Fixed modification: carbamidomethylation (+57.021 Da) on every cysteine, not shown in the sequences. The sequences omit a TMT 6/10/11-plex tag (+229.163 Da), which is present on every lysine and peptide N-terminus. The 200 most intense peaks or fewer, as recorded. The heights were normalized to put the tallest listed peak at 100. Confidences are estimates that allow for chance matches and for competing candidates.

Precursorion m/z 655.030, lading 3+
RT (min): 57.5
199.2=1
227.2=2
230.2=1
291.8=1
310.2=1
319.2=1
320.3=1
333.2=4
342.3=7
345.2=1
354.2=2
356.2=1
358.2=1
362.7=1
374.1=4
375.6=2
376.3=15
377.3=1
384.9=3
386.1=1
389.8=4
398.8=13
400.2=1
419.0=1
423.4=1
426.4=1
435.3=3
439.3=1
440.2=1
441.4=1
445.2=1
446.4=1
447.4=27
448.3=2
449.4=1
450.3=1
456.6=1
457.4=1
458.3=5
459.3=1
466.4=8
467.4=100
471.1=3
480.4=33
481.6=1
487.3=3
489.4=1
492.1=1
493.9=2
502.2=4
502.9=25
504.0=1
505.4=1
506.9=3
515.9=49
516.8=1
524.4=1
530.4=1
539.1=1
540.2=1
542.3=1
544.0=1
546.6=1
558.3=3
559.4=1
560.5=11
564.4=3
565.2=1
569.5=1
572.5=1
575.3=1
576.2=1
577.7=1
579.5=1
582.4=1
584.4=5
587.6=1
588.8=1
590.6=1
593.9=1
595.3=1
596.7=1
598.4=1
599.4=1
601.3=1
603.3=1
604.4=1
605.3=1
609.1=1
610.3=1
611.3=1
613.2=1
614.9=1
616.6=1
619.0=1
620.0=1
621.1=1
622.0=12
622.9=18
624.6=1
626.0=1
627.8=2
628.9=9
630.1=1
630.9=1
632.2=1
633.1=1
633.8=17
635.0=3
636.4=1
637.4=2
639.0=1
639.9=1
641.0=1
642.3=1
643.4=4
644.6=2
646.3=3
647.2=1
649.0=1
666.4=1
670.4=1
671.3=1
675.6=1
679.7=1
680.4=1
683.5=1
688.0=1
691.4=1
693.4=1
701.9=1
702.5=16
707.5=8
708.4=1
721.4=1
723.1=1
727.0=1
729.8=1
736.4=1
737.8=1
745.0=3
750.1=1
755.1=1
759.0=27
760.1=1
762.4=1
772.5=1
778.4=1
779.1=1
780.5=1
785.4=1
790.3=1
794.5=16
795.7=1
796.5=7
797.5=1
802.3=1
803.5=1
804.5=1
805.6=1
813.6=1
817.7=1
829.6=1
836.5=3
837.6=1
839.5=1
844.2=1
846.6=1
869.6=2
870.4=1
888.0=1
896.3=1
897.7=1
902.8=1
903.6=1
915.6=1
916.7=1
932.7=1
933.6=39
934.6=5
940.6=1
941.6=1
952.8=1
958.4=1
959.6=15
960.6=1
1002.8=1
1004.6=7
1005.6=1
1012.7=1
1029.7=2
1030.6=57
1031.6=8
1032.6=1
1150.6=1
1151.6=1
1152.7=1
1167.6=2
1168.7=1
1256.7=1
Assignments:
- 376.3: y1
- 447.4: y2
- 560.5: y3
- 707.5: y4
- 354.2: y4^2+
- 836.5: y5
- 933.6: y6
- 467.4: y6^2+
- 1004.6: y7
- 502.9: y7^2+
- 1167.6: y8
- 584.4: y8^2+
- 342.3: b4^2+
- 796.5: b5
- 398.8: b5^2+
- 959.6: b6
- 480.4: b6^2+
- 1030.6: b7
- 515.9: b7^2+
- 628.9: b9^2+
- 702.5: b10^2+
- 759.0: b11^2+
- 794.5: b12^2+
- 506.9: b7-H2O^2+
- 377.3: y1 iso1
- 448.3: y2 iso1
- 708.4: y4 iso1
- 797.5: b5 iso1
- 837.6: y5 iso1
- 934.6: y6 iso1
- 960.6: b6 iso1
- 1005.6: y7 iso1
- 1031.6: b7 iso1
- 1168.7: y8 iso1
Putative peptide: THNTLYAPEM[Oxidation]LAK
Probability: 0.99
Mods: oxidation on M10; Elemental formula: C82[13C]8H145N19[15N]2O25S; Share of listed intensity explained: 71%; Backbone bonds with an ion: 9 of 12; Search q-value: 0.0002; Precursor neutral mass: 1962.068 Da

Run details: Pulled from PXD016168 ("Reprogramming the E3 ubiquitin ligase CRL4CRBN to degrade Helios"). The biological material was derived from Homo sapiens. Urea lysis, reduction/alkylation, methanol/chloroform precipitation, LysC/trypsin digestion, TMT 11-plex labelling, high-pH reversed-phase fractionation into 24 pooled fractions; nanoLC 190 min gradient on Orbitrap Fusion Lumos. The sample: run type: fraction series; strain: Jurkat; material: cells; health: T-cell acute lymphoblastic leukemia cell line; time: 4 hours; tmt channels: vehicle (DMSO) x3, ALV1 1 µM, ALV2 1 µM; fraction: 9. The digest was prepared with trypsin. Peptides were fragmented with CID and the spectra were recorded on Orbitrap Fusion Lumos. Expect fragment mass errors of up to 0.5 m/z.